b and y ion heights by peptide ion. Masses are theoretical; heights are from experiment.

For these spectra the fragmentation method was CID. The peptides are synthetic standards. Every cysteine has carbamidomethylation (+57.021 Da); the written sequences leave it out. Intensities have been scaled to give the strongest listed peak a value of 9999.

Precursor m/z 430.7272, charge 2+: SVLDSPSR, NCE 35
<pre>
peak 175.119 / 86 [y1]
peak 187.108 / 3134 [b2]
peak 223.622 / 10 [y4²⁺]
peak 262.151 / 91 [y2]
peak 281.135 / 14 [y5²⁺]
peak 300.192 / 1114 [b3]
peak 337.677 / 1357 [y6²⁺]
peak 359.204 / 580 [y3]
peak 387.211 / 98 [y7²⁺]
peak 415.219 / 688 [b4]
peak 446.236 / 1226 [y4]
peak 502.251 / 419 [b5]
peak 561.263 / 2839 [y5]
peak 599.304 / 26 [b6]
peak 674.347 / 9999 [y6]
peak 686.336 / 36 [b7]
peak 773.415 / 7 [y7]
</pre>

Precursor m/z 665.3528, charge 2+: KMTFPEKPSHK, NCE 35
<pre>
peak 260.143 / 623 [b2]
peak 284.172 / 204 [y2]
peak 303.159 / 36 [b5²⁺]
peak 361.190 / 355 [b3]
peak 363.201 / 115 [y6²⁺]
peak 371.204 / 183 [y3]
peak 411.727 / 751 [y7²⁺]
peak 468.257 / 1554 [y4]
peak 480.255 / 247 [b8²⁺]
peak 485.261 / 398 [y8²⁺]
peak 508.259 / 2010 [b4]
peak 523.771 / 83 [b9²⁺]
peak 535.785 / 1080 [y9²⁺]
peak 592.300 / 5829 [b10²⁺]
peak 596.352 / 1427 [y5]
peak 601.305 / 9999 [y10²⁺]
peak 605.312 / 199 [b5]
peak 725.394 / 201 [y6]
peak 734.354 / 1030 [b6]
peak 822.447 / 6357 [y7]
peak 862.449 / 1749 [b7]
peak 959.502 / 146 [b8]
peak 969.515 / 1230 [y8]
peak 1046.534 / 352 [b9]
peak 1070.563 / 2069 [y9]
peak 1183.593 / 1033 [b10]
peak 1201.603 / 1306 [y10]
</pre>

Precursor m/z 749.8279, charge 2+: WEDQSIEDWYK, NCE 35
<pre>
peak 310.176 / 1003 [y2]
peak 316.129 / 2235 [b2]
peak 427.208 / 63 [y6²⁺]
peak 431.156 / 978 [b3]
peak 470.724 / 81 [y7²⁺]
peak 496.255 / 2047 [y3]
peak 534.753 / 18 [y8²⁺]
peak 559.215 / 1029 [b4]
peak 592.267 / 120 [y9²⁺]
peak 611.282 / 3435 [y4]
peak 646.247 / 577 [b5]
peak 656.788 / 104 [y10²⁺]
peak 740.325 / 6860 [y5]
peak 759.331 / 192 [b6]
peak 853.409 / 2413 [y6]
peak 888.373 / 500 [b7]
peak 940.441 / 4431 [y7]
peak 1003.400 / 1236 [b8]
peak 1068.500 / 1479 [y8]
peak 1183.527 / 9999 [y9]
peak 1189.480 / 582 [b9]
peak 1312.569 / 914 [y10]
peak 1352.543 / 997 [b10]
</pre>

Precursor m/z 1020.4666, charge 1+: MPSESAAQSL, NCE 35
<pre>
peak 316.133 / 54 [b3]
peak 347.193 / 183 [y3]
peak 418.230 / 210 [y4]
peak 445.175 / 843 [b4]
peak 489.267 / 701 [y5]
peak 532.207 / 986 [b5]
peak 576.299 / 750 [y6]
peak 603.244 / 2119 [b6]
peak 674.281 / 3776 [b7]
peak 705.341 / 539 [y7]
peak 792.373 / 612 [y8]
peak 802.340 / 9999 [b8]
peak 889.372 / 5253 [b9]
peak 889.426 / 5253 [y9]
</pre>

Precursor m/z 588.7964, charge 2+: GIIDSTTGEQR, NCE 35
<pre>
peak 171.113 / 270 [b2]
peak 175.119 / 363 [y1]
peak 284.197 / 1758 [b3]
peak 303.178 / 1815 [y2]
peak 346.172 / 188 [y6²⁺]
peak 399.224 / 1867 [b4]
peak 432.220 / 1748 [y3]
peak 447.202 / 393 [y8²⁺]
peak 486.256 / 2629 [b5]
peak 489.242 / 7812 [y4]
peak 503.744 / 9999 [y9²⁺]
peak 560.286 / 699 [y10²⁺]
peak 688.351 / 2341 [b7]
peak 691.337 / 3361 [y6]
peak 745.373 / 668 [b8]
peak 778.369 / 4362 [y7]
peak 874.415 / 1289 [b9]
peak 893.396 / 7128 [y8]
peak 1002.474 / 738 [b10]
peak 1006.480 / 1793 [y9]
peak 1119.564 / 6 [y10]
</pre>

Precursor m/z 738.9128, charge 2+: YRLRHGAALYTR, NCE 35
<pre>
peak 276.167 / 317 [y2]
peak 320.172 / 1625 [b2]
peak 376.208 / 42 [y7²⁺]
peak 392.222 / 193 [b6²⁺]
peak 433.256 / 590 [b3]
peak 439.230 / 398 [y3]
peak 444.738 / 316 [y8²⁺]
peak 463.259 / 592 [b8²⁺]
peak 519.801 / 1126 [b9²⁺]
peak 552.314 / 291 [y4]
peak 579.331 / 1189 [y10²⁺]
peak 589.357 / 3120 [b4]
peak 601.333 / 1929 [b10²⁺]
peak 623.351 / 1041 [y5]
peak 651.857 / 5375 [b11²⁺]
peak 694.388 / 1859 [y6]
peak 726.416 / 598 [b5]
peak 751.410 / 3281 [y7]
peak 783.437 / 420 [b6]
peak 854.474 / 547 [b7]
peak 888.469 / 9999 [y8]
peak 925.511 / 447 [b8]
peak 1038.596 / 391 [b9]
peak 1044.570 / 804 [y9]
peak 1157.654 / 1428 [y10]
peak 1201.659 / 347 [b10]
peak 1302.707 / 782 [b11]
peak 1313.755 / 61 [y11]
</pre>

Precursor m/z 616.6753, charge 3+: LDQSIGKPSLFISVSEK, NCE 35
<pre>
peak 182.097 / 2 [y3²⁺]
peak 229.118 / 818 [b2]
peak 275.148 / 23 [y5²⁺]
peak 276.155 / 125 [y2]
peak 331.690 / 532 [y6²⁺]
peak 357.177 / 1144 [b3]
peak 363.187 / 716 [y3]
peak 420.235 / 49 [b8²⁺]
peak 444.209 / 939 [b4]
peak 462.256 / 1482 [y4]
peak 505.282 / 69 [y9²⁺]
peak 520.293 / 468 [b10²⁺]
peak 549.288 / 5112 [y5]
peak 553.808 / 1186 [y10²⁺]
peak 557.293 / 3291 [b5]
peak 593.827 / 419 [b11²⁺]
peak 646.366 / 8129 [y12²⁺]
peak 650.369 / 444 [b12²⁺]
peak 662.372 / 4379 [y6]
peak 693.885 / 821 [b13²⁺]
peak 702.909 / 5244 [y13²⁺]
peak 742.409 / 943 [b7]
peak 743.419 / 1114 [b14²⁺]
peak 746.424 / 9999 [y14²⁺]
peak 786.935 / 166 [b15²⁺]
peak 809.440 / 3332 [y7]
peak 810.454 / 7245 [y15²⁺]
peak 839.462 / 48 [b8]
peak 851.457 / 236 [b16²⁺]
peak 867.967 / 2683 [y16²⁺]
peak 922.524 / 302 [y8]
peak 926.494 / 296 [b9]
peak 1009.556 / 166 [y9]
peak 1039.578 / 1015 [b10]
peak 1106.609 / 932 [y10]
peak 1186.647 / 484 [b11]
peak 1234.704 / 2 [y11]
peak 1291.726 / 14 [y12]
peak 1299.731 / 3 [b12]
peak 1386.763 / 1 [b13]
</pre>

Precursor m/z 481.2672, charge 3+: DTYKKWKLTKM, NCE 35
<pre>
peak 150.058 / 1435 [y1]
peak 190.104 / 84 [y3²⁺]
peak 217.082 / 807 [b2]
peak 246.646 / 54 [y4²⁺]
peak 278.153 / 814 [y2]
peak 310.694 / 367 [y5²⁺]
peak 318.671 / 132 [b5²⁺]
peak 379.201 / 819 [y3]
peak 380.145 / 358 [b3]
peak 403.733 / 1633 [y6²⁺]
peak 411.711 / 955 [b6²⁺]
peak 467.781 / 3217 [y7²⁺]
peak 475.758 / 6898 [b7²⁺]
peak 492.285 / 1936 [y4]
peak 508.240 / 277 [b4]
peak 531.828 / 2922 [y8²⁺]
peak 532.300 / 2090 [b8²⁺]
peak 582.824 / 2081 [b9²⁺]
peak 613.360 / 9999 [y9²⁺]
peak 620.380 / 1679 [y5]
peak 636.335 / 1862 [b5]
peak 646.872 / 9584 [b10²⁺]
peak 663.884 / 623 [y10²⁺]
peak 806.459 / 558 [y6]
peak 822.414 / 473 [b6]
peak 934.554 / 543 [y7]
peak 950.509 / 125 [b7]
peak 1062.649 / 23 [y8]
peak 1063.594 / 269 [b8]
peak 1164.641 / 183 [b9]
</pre>

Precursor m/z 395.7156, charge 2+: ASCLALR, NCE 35
<pre>
peak 159.076 / 1180 [b2]
peak 175.119 / 955 [y1]
peak 288.203 / 1831 [y2]
peak 316.681 / 9999 [y5²⁺]
peak 319.107 / 1438 [b3]
peak 359.240 / 4431 [y3]
peak 360.197 / 3379 [y6²⁺]
peak 432.191 / 1286 [b4]
peak 472.324 / 4875 [y4]
peak 503.228 / 1012 [b5]
peak 616.312 / 711 [b6]
peak 632.355 / 5068 [y5]
peak 719.387 / 294 [y6]
</pre>

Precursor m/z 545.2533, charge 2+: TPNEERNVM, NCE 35
<pre>
peak 199.108 / 1222 [b2]
peak 249.127 / 450 [y2]
peak 260.139 / 41 [y4²⁺]
peak 313.151 / 464 [b3]
peak 363.170 / 253 [y3]
peak 364.172 / 146 [b6²⁺]
peak 389.182 / 148 [y6²⁺]
peak 421.194 / 3584 [b7²⁺]
peak 442.193 / 1460 [b4]
peak 446.203 / 1676 [y7²⁺]
peak 470.728 / 9999 [b8²⁺]
peak 494.729 / 9057 [y8²⁺]
peak 519.271 / 1583 [y4]
peak 571.236 / 533 [b5]
peak 648.313 / 3008 [y5]
peak 727.337 / 633 [b6]
peak 777.356 / 1645 [y6]
peak 841.380 / 1463 [b7]
peak 891.399 / 2693 [y7]
peak 940.448 / 1700 [b8]
peak 988.452 / 177 [y8]
</pre>

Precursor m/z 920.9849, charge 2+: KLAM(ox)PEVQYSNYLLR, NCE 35
<pre>
peak 288.203 / 222 [y2]
peak 313.223 / 171 [b3]
peak 393.215 / 24 [b7²⁺]
peak 401.287 / 285 [y3]
peak 457.244 / 8 [b8²⁺]
peak 460.259 / 476 [b4]
peak 557.312 / 167 [b5]
peak 564.350 / 371 [y4]
peak 578.311 / 45 [y9²⁺]
peak 582.292 / 36 [b10²⁺]
peak 639.313 / 46 [b11²⁺]
peak 678.393 / 677 [y5]
peak 686.354 / 506 [b6]
peak 691.359 / 1869 [y11²⁺]
peak 764.877 / 784 [y12²⁺]
peak 765.425 / 1744 [y6]
peak 777.387 / 88 [b13²⁺]
peak 785.423 / 879 [b7]
peak 800.395 / 214 [y13²⁺]
peak 856.937 / 1714 [y14²⁺]
peak 913.481 / 285 [b8]
peak 928.489 / 1494 [y7]
peak 1056.547 / 3388 [y8]
peak 1076.544 / 295 [b9]
peak 1155.616 / 1933 [y9]
peak 1163.577 / 82 [b10]
peak 1277.620 / 65 [b11]
peak 1284.658 / 491 [y10]
peak 1381.711 / 9999 [y11]
peak 1440.683 / 131 [b12]
peak 1528.746 / 703 [y12]
peak 1553.767 / 157 [b13]
peak 1599.784 / 773 [y13]
peak 1666.851 / 421 [b14]
peak 1712.868 / 130 [y14]
</pre>

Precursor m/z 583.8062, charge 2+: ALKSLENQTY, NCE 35
<pre>
peak 182.081 / 1161 [y1]
peak 185.128 / 275 [b2]
peak 257.173 / 33 [b5²⁺]
peak 283.129 / 2308 [y2]
peak 313.223 / 692 [b3]
peak 378.716 / 43 [b7²⁺]
peak 400.255 / 249 [b4]
peak 411.187 / 679 [y3]
peak 442.745 / 660 [b8²⁺]
peak 491.746 / 347 [y8²⁺]
peak 493.269 / 9999 [b9²⁺]
peak 513.340 / 1830 [b5]
peak 525.230 / 2656 [y4]
peak 548.288 / 216 [y9²⁺]
peak 642.382 / 3718 [b6]
peak 654.273 / 875 [y5]
peak 756.425 / 967 [b7]
peak 767.357 / 298 [y6]
peak 854.389 / 2169 [y7]
peak 884.484 / 3296 [b8]
peak 982.484 / 1116 [y8]
peak 985.531 / 2907 [b9]
</pre>

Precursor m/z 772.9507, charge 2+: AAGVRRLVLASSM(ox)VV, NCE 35
<pre>
peak 217.155 / 117 [y2]
peak 299.171 / 266 [b4]
peak 362.732 / 282 [b7²⁺]
peak 364.190 / 586 [y3]
peak 412.267 / 693 [b8²⁺]
peak 451.222 / 329 [y4]
peak 455.272 / 2954 [b5]
peak 468.809 / 1611 [b9²⁺]
peak 504.327 / 2182 [b10²⁺]
peak 538.254 / 707 [y5]
peak 547.843 / 1516 [b11²⁺]
peak 591.359 / 3847 [b12²⁺]
peak 609.291 / 554 [y6]
peak 611.374 / 2142 [b6]
peak 623.869 / 1352 [y11²⁺]
peak 664.877 / 4753 [b13²⁺]
peak 673.403 / 4191 [y12²⁺]
peak 714.411 / 7685 [b14²⁺]
peak 722.375 / 2036 [y7]
peak 724.458 / 9999 [b7]
peak 737.432 / 1691 [y14²⁺]
peak 821.444 / 396 [y8]
peak 823.526 / 1228 [b8]
peak 934.528 / 385 [y9]
peak 936.610 / 452 [b9]
peak 1007.647 / 191 [b10]
peak 1090.629 / 1216 [y10]
peak 1094.679 / 33 [b11]
peak 1181.711 / 510 [b12]
peak 1246.730 / 89 [y11]
peak 1328.747 / 96 [b13]
peak 1345.798 / 691 [y12]
peak 1427.815 / 65 [b14]
</pre>

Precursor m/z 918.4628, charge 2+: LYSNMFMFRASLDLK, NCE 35
<pre>
peak 260.197 / 848 [y2]
peak 277.155 / 169 [b2]
peak 364.187 / 216 [b3]
peak 375.224 / 863 [y3]
peak 475.277 / 125 [y8²⁺]
peak 478.230 / 581 [b4]
peak 488.308 / 760 [y4]
peak 575.340 / 1227 [y5]
peak 609.270 / 651 [b5]
peak 614.331 / 612 [y10²⁺]
peak 631.296 / 724 [b10²⁺]
peak 646.377 / 1463 [y6]
peak 674.812 / 997 [b11²⁺]
peak 679.852 / 203 [y11²⁺]
peak 731.354 / 478 [b12²⁺]
peak 736.873 / 1069 [y12²⁺]
peak 756.339 / 901 [b6]
peak 780.389 / 3789 [y13²⁺]
peak 788.868 / 1546 [b13²⁺]
peak 802.478 / 1621 [y7]
peak 845.410 / 3115 [b14²⁺]
peak 861.921 / 1442 [y14²⁺]
peak 887.379 / 3916 [b7]
peak 949.547 / 1976 [y8]
peak 1034.447 / 519 [b8]
peak 1080.587 / 2275 [y9]
peak 1190.549 / 1127 [b9]
peak 1227.655 / 2505 [y10]
peak 1261.586 / 673 [b10]
peak 1348.618 / 809 [b11]
peak 1358.696 / 488 [y11]
peak 1461.702 / 1709 [b12]
peak 1472.739 / 416 [y12]
peak 1559.771 / 989 [y13]
peak 1576.729 / 9999 [b13]
peak 1689.813 / 1638 [b14]
peak 1722.834 / 139 [y14]
</pre>